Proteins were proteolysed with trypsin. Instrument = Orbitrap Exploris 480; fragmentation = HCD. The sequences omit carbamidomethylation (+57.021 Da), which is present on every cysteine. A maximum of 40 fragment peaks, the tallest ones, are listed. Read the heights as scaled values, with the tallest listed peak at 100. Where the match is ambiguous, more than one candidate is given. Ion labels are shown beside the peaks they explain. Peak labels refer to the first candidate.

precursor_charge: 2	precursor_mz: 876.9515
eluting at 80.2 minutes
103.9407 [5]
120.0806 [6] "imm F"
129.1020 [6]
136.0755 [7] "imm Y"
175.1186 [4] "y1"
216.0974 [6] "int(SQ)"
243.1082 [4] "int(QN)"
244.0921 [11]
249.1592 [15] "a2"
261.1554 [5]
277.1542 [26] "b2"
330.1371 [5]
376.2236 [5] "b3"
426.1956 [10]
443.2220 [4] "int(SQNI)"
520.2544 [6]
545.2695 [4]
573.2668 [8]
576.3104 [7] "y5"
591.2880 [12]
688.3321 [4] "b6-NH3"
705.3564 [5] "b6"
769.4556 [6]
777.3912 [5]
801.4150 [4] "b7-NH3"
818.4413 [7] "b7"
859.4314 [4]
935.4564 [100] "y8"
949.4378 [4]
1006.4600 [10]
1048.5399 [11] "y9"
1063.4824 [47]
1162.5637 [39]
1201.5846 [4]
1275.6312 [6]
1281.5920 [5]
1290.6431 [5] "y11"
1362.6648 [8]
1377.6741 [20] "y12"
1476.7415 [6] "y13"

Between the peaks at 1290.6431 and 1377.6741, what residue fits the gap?
The step is 87.0310; serine (S) has residue mass 87.0320 and matches it.

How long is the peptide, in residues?
15 residues in total.

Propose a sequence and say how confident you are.
YLVSQNIPFDNSISR
Confidence in the match: very high, 99%

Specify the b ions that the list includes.
b2, b3, b6 and b7.

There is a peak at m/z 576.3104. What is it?
You are looking at y5 at m/z 576.3104, which corresponds to the last 5 residues (NSISR), charge 1+.

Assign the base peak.
m/z 935.4564, ion y8, the last 8 residues (PFDNSISR), charge 1+.

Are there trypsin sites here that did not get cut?
No site was missed.